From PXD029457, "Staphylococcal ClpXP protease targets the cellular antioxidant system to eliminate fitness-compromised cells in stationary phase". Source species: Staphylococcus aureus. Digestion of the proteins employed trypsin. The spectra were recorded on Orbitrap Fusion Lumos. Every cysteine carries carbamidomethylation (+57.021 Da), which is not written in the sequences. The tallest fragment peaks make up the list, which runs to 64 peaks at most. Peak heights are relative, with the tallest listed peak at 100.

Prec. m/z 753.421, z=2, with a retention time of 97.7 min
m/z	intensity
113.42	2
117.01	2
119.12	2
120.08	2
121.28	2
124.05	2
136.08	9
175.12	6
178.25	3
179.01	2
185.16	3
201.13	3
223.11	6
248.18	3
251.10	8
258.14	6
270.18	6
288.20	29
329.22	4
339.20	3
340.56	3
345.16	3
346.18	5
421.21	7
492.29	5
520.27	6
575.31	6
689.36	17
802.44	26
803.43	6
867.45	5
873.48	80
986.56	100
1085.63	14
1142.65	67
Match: YSIGVIALNATDIR
Conf.: 99%
Molecular formula: C67H112N18O21
Backbone bonds with an ion: 10 of 13
Residues whose order the peaks leave open: Y1-S2, A10-D12
Assignments: 986.56 (y9); 873.48 (y8); 1142.65 (y11); 288.20 (y2); 802.44 (y7); 689.36 (y6); 1085.63 (y10); 136.08 (imm. Y); 251.10 (b2); 421.21 (b4); 270.18 (int(IGV)); 258.14 (int(SIG)); 575.31 (y5); 175.12 (y1); 520.27 (b5); 223.11 (a2); 346.18 (b3-H2O); 492.29 (a5); 201.13 (int(SI))